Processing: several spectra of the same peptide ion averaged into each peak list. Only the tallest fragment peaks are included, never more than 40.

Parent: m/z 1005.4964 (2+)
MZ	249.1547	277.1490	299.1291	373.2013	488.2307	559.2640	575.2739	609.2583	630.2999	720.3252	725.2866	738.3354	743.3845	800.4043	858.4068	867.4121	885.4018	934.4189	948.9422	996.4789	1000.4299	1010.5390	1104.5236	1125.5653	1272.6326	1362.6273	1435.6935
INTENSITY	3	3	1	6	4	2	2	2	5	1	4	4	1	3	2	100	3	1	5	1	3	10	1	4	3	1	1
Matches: {"LYPGGSYFDPLGLAADPEK": "99%"}
Mods: none
Chemical formula: C94H136N20O29
Calculated mass: 2008.9782 Da
Order not fixed by the main ion series: P3-S6, P10-L11, P17-K19
Annotation: 249.15: a2; 277.15: b2; 299.13: int PGGS; 373.20: y3; 488.23: y4; 559.26: y5; 575.27: b6; 609.26: int PGGSYF; 630.30: y6; 720.33: b7-H2O; 738.34: b7; 743.38: y7; 800.40: y8; 858.41: y17-H2O^2; 867.41: y17^2; 885.40: b8; 948.94: y18^2; 996.48: p-H2O^2; 1000.43: b9; 1010.54: y10; 1125.57: y11; 1272.63: y12; 1435.69: y13

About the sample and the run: The sample is from Zea mays. The peptide ions were fragmented by CID.